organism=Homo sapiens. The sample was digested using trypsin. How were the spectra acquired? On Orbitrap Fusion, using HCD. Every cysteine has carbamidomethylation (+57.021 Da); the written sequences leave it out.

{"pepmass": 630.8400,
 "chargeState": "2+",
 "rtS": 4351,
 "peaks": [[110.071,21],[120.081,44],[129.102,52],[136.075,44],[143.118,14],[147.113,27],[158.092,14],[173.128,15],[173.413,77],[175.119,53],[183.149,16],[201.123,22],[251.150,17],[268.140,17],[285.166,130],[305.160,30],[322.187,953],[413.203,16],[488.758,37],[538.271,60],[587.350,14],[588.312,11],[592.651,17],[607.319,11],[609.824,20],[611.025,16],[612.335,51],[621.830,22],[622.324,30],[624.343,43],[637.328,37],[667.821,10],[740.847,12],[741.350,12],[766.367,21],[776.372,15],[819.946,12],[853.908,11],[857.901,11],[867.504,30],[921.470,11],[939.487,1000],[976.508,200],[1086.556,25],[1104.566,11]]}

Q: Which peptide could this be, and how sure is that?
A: AGRPLELSDFR
How sure: 99%
Alternatives: -

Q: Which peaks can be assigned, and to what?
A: 120.081 (Imm-F), 158.092 (y1-NH3), 173.128 (internal LS-CO), 175.119 (y1), 201.123 (internal LS), 268.140 (b3-NH3), 285.166 (b3), 305.160 (y2-NH3), 322.187 (y2), 488.758 (y8^2), 607.319 (b6-NH3), 621.830 (precursor-H2O^2), 622.324 (precursor-NH3^2), 624.343 (b6), 637.328 (y5), 766.367 (y6), 921.470 (b9-H2O), 939.487 (b9), 976.508 (y8), 1086.556 (b10)

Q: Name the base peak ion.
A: The ion b9 accounts for m/z 939.487: the first 9 residues (AGRPLELSD), charge 1+.

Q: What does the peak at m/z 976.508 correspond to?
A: Identity of m/z 976.508: y8 - the last 8 residues (PLELSDFR), charge 1+.

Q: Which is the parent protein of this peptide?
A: Lamina-associated polypeptide 2, isoforms beta/gamma (TMPO, P42167), residues 371 to 381.

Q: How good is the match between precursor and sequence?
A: By calculation the m/z is 630.8384, which means an error of +2.5 ppm.